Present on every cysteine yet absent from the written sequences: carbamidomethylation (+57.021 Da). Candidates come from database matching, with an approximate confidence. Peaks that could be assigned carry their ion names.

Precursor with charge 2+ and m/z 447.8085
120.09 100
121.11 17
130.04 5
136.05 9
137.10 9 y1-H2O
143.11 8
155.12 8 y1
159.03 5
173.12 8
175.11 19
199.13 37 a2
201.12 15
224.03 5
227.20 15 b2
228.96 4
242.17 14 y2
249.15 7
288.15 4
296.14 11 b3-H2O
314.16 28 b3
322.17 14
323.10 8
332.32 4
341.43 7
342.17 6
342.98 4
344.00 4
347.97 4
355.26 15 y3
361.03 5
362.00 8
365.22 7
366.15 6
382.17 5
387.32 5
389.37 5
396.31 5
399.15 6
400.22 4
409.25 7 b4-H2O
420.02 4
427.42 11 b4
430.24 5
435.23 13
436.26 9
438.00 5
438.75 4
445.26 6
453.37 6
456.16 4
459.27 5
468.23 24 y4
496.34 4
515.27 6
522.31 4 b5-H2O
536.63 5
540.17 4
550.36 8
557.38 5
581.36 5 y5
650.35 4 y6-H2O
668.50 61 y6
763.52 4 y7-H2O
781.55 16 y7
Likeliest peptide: LLSILLSK[Label:13C(6)15N(2)]
Conf.: 50%
Not ruled out: ILSILLSK[Label:13C(6)15N(2)] (50%)
Neutral mass: 893.602 Da

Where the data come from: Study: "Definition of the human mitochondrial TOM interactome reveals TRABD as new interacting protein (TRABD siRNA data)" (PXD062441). Sample origin: Homo sapiens. SILAC-labelled HEK293 Flp-In T-REx cells, siRNA knockdown for 72 h, equal lysate amounts mixed, urea lysis, reduction/alkylation, tryptic in-solution digestion; Vanquish Neo UHPLC coupled to Orbitrap Ascend Tribrid. Sample conditions: strain: HEK293 Flp-In T-REx; material: whole cell lysate; medium: SILAC DMEM high glucose with 10% dialyzed FBS; time: 72 h after siRNA transfection; silac mix: TRABD siRNA versus non-targeting siRNA. The peptides come from proteins digested with trypsin. Instrument = Orbitrap Ascend; fragmentation = HCD. Fragment m/z values are accurate only to about 0.5.